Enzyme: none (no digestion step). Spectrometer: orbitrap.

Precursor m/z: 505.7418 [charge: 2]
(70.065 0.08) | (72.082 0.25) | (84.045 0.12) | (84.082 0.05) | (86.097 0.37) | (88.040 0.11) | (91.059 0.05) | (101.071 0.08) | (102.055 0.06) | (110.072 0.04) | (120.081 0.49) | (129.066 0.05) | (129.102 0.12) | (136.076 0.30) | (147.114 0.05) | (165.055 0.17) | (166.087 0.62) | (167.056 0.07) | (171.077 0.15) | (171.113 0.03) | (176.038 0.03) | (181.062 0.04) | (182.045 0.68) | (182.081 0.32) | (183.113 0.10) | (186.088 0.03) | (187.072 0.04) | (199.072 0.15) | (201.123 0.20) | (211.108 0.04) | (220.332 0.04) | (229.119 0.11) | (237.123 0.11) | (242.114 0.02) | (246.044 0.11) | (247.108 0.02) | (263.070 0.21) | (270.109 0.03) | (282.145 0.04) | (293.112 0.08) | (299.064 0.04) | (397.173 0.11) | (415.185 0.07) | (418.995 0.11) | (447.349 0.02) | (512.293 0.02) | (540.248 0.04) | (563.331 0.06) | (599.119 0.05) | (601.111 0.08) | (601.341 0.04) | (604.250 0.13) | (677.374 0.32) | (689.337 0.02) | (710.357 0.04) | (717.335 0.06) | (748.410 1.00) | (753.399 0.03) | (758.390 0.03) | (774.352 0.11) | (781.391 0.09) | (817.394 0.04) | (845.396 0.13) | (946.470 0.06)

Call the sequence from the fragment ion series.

Precursor m/z 505.7418 at 2+ works out to 1009.469 Da neutral mass.

y ladder, read from the C-terminal end, beginning with water plus a proton (19.018):
y1 166.087: +147.069 = F
y2 237.123: +71.036 = A
y(n) 563.331: +326.208 = an unresolved gap
y(n) 677.374: +114.043 = N
y(n) 748.410: +71.036 = A
Whole peptide (MH+) minus the last y ion: 262.07 = a gap that may be D + M(+15.99), or M + M (this step gives no order)

b series, N-terminal residue first, counted from a proton (1.007):
b2 263.070: +262.063 = a gap that may be D + M(+15.99), or M + M (this step gives no order)
b(n) 604.250: +341.180 = an unresolved gap
b(n) 717.335: +113.085 = L/I
b(n) 774.352: +57.017 = G
b(n) 845.396: +71.044 = A
From the final b ion to the whole peptide (MH+ minus water): 147.07 = F

b 604.250 plus y 563.331 differs from the neutral mass plus two protons by 156.10 = R

What the steps support is [262.063 Da]ANRLGAF; they leave the rest open. L is written for L/I.

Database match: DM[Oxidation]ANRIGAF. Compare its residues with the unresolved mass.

262.063 = DM[Oxidation] (calculated 262.062)
The whole peptide comes to 1009.465 Da, against 1009.469 measured.

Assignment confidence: 99%
Marked peaks: imm(L/I) at 86.097, a1 at 88.040, int(GA-CO) at 101.071, imm(F) at 120.081, int(GA) at 129.066, y1 at 166.087, int(IG) at 171.113, int(AN) at 186.088, b2-CH4SO at 199.072, y2 at 237.123, b2 at 263.070, b3-CH4SO at 270.109, b5-CH4SO at 540.248, y5 at 563.331, b5 at 604.250, y6 at 677.374, a6 at 689.337, b7-CH4SO at 710.357, b6 at 717.335, y7 at 748.410, b7 at 774.352, b8-CH4SO at 781.391, a8 at 817.394, b8 at 845.396